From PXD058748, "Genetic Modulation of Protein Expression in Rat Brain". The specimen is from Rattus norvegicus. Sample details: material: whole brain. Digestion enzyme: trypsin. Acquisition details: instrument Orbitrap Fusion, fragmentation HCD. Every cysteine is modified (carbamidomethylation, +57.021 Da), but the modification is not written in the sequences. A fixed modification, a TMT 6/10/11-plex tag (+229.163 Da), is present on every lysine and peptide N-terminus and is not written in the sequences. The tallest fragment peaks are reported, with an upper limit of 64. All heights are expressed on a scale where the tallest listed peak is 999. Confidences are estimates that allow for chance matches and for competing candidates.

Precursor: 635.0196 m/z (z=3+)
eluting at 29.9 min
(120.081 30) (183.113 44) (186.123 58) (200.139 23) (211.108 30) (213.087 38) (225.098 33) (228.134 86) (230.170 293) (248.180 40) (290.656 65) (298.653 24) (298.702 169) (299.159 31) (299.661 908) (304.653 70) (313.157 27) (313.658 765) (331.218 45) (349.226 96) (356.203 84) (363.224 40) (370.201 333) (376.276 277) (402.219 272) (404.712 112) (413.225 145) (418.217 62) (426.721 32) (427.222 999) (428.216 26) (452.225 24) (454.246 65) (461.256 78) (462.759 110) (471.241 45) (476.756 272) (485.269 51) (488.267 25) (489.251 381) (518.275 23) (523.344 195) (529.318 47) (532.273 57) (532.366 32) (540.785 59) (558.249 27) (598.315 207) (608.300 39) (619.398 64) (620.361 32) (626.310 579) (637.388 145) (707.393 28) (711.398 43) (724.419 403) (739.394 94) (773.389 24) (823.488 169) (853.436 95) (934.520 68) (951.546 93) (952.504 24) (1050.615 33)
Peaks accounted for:
376.28: y1
523.34: y2
637.39: y3
724.42: y4
823.49: y5
951.55: y6
1050.62: y7
402.22: b2
489.25: b3
626.31: b4
313.66: b4^2+
739.39: b5
370.20: b5^2+
853.44: b6
427.22: b6^2+
952.50: b7
476.76: b7^2+
540.79: b8^2+
620.36: y3-NH3
707.39: y4-NH3
934.52: y6-NH3
471.24: b3-H2O
608.30: b4-H2O
304.65: b4-H2O^2+
418.22: b6-H2O^2+
532.27: b8-NH3^2+
461.26: a3
598.32: a4
711.40: a5
200.14: int LN-CO
225.10: int SH
228.13: int LN
452.23: int SHLN
120.08: immonium F
230.17: intact tag
Proposed sequence: GDSHLNVQVSNFK
Match probability: 99%
PTMs: only the fixed ones
Error: +0.2 ppm
Matched intensity: 72%
Backbone bonds with an ion: 11 of 12
Organism: Rattus norvegicus